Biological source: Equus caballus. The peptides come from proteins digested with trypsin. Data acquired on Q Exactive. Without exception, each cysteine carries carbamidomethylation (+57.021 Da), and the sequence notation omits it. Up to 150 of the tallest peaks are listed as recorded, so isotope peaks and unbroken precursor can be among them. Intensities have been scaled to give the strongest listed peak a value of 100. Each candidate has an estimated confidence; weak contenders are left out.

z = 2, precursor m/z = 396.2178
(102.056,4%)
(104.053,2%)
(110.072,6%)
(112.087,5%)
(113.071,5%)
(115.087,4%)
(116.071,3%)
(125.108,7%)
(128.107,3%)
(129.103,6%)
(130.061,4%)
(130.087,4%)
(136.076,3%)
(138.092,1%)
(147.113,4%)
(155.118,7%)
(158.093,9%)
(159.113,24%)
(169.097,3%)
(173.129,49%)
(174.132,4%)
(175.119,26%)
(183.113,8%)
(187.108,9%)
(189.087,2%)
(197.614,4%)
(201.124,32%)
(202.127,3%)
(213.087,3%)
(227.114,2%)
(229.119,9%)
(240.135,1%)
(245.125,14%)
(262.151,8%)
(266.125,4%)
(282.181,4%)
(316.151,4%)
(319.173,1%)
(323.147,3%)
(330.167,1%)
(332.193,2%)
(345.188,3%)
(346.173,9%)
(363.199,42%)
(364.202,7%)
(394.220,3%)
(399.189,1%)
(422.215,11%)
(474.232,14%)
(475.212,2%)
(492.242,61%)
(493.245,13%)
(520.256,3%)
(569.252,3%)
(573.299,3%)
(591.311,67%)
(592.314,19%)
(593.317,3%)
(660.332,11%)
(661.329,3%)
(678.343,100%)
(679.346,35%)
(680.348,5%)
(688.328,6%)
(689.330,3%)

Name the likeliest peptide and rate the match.
LSVETSR (99%)

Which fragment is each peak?
102.056: imm. E
112.087: imm. R-NH3
158.093: y1-NH3
159.113: internal-SV-CO
169.097: internal-SV-H2O
173.129: a2
174.132: a2 13C
175.119: y1
183.113: b2-H2O
187.108: internal-SV
189.087: internal-TS
201.124: b2
202.127: b2 13C
229.119: internal-VE
245.125: y2-NH3
262.151: y2
282.181: b3-H2O
316.151: internal-SVE
330.167: internal-VET
345.188: y3-H2O
346.173: y3-NH3
363.199: y3
364.202: y3 13C
474.232: y4-H2O
475.212: y4-NH3
492.242: y4
493.245: y4 13C
573.299: y5-H2O
591.311: y5
592.314: y5 13C
593.317: y5 13C2
660.332: y6-H2O
661.329: y6-H2O 13C
678.343: y6
679.346: y6 13C
680.348: y6 13C2

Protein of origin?
Immunoglobulin heavy constant mu (IGHM, H9GZQ9), residues 419 to 425.

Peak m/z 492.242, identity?
The peak at m/z 492.242 is the ion y4, which here means the last 4 residues (ETSR), charge 1+.

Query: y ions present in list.
y1, y2, y3, y4, y5 and y6.

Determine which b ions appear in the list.
b2.